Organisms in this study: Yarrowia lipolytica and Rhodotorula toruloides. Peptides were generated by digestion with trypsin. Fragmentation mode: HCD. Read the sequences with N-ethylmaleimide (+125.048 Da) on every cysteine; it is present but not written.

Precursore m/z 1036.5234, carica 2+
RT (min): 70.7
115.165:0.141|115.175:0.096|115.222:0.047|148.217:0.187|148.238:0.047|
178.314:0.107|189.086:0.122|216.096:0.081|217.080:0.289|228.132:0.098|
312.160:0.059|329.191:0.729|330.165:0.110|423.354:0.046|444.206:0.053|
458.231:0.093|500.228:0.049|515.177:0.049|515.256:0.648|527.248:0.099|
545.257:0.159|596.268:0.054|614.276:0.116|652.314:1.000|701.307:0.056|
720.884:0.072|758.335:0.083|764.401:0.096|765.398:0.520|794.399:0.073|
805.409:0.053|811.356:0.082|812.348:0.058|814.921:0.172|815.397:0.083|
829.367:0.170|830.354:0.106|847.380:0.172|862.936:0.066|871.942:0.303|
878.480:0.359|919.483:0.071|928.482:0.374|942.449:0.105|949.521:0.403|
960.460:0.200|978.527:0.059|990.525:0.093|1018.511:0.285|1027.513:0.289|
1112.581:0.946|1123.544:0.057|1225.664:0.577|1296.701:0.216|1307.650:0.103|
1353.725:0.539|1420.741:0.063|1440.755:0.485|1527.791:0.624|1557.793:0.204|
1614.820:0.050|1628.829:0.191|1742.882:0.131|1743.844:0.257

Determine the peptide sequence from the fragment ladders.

Precursor (2+) at m/z 1036.5234: neutral mass 2071.032 Da.

y series read C-terminus first; origin at water plus a proton (19.018):
y? 329.191: +310.173 = a gap, left open
y? 458.231: +129.040 = E
y? 515.256: +57.025 = G
y? 652.314: +137.058 = H
y? 765.398: +113.084 = L/I
y? 878.480: +113.082 = L/I
y? 949.521: +71.041 = A
y? 1112.581: +163.060 = Y
y? 1225.664: +113.083 = L/I
y? 1296.701: +71.037 = A
y? 1353.725: +57.024 = G
y? 1440.755: +87.030 = S
y? 1527.791: +87.036 = S
y? 1628.829: +101.038 = T
y? 1742.882: +114.053 = N
Mass difference, last y ion to MH+: 329.16 = a gap, left open

Stepping through the b ions from the N-terminus, beginning from a proton (1.007):
b2 217.080: +216.073 = a gap that could be D + T, or E + S
b3 330.165: +113.085 = L/I
b4 444.206: +114.041 = N
b5 545.257: +101.051 = T
b? 847.380: +302.123 = a gap, left open
b? 960.460: +113.080 = L/I
b? 1307.650: +347.190 = a gap, left open
b? 1420.741: +113.091 = L/I
b? 1557.793: +137.052 = H
b? 1614.820: +57.027 = G
b? 1743.844: +129.024 = E
From the final b ion to the whole peptide (MH+ minus water): 310.18 = a gap, left open

These singly charged ions give only part of the sequence: (216.073 Da)LNTSSGALYALLHGE(310.173 Da). Any L could be I.

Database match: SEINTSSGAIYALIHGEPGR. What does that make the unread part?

SE weighs 216.075, for the gap of 216.073.
PGR weighs 310.175, for the gap of 310.173.
Peptide mass: 2071.033 Da (calculated).

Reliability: 99%
Peak identities:
189.09 a2
216.10 NT internal
217.08 b2
228.13 IN internal
312.16 b3-H2O
329.19 y3
330.17 b3
444.21 b4
458.23 y4
515.26 y5
527.25 b5-H2O
545.26 b5
614.28 b6-H2O
652.31 y6
701.31 b7-H2O
720.88 y14++
758.34 b8-H2O
764.40 y15++
765.40 y7
814.92 y16++
829.37 b9-H2O
830.35 b9-NH3
847.38 b9
862.94 y17-H2O++
871.94 y17++
878.48 y8
919.48 y18-H2O++
928.48 y18++
942.45 b10-H2O
949.52 y9
960.46 b10
1027.51 precursor-H2O++
1112.58 y10
1123.54 b11
1225.66 y11
1296.70 y12
1307.65 b13
1353.73 y13
1420.74 b14
1440.76 y14
1527.79 y15
1557.79 b15
1614.82 b16
1628.83 y16
1742.88 y17
1743.84 b17